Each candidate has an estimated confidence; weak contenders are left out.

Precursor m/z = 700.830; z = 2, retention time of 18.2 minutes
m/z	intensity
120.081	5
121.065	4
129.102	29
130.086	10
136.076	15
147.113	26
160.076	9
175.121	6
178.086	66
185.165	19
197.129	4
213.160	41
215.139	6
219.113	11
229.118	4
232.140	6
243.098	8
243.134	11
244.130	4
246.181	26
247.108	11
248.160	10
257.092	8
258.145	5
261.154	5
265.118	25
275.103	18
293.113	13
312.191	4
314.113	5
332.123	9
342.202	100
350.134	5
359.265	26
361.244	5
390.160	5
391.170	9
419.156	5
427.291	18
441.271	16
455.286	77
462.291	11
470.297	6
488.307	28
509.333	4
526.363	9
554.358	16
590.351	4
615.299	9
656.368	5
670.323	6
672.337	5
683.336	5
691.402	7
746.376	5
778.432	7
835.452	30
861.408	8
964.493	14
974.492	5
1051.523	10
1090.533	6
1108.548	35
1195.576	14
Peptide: [+42.0106]-YSGSEGSTQTLTK
How sure: 0.75
Other candidates: anything else (0.25)
Observed mass: 1399.645 Da
Matched peaks: 147.113 (y1) | 248.160 (y2) | 361.244 (y3) | 462.291 (y4) | 590.351 (y5) | 691.402 (y6) | 778.432 (y7) | 835.452 (y8) | 964.493 (y9) | 1051.523 (y10) | 1108.548 (y11) | 1195.576 (y12) | 293.113 (b2) | 350.134 (b3) | 129.102 (y1-H2O) | 130.086 (y1-NH3) | 1090.533 (y11-H2O) | 275.103 (b2-H2O) | 332.123 (b3-H2O) | 419.156 (b4-H2O) | 178.086 (a1) | 265.118 (a2) | 136.076 (Y immonium)

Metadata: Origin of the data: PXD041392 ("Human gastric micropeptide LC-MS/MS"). Sample species: Homo sapiens. Sample details: extract: 3-10 kDa ultrafiltration fraction. Protein cleavage by trypsin. Acquisition details: instrument Orbitrap Fusion Lumos, fragmentation HCD.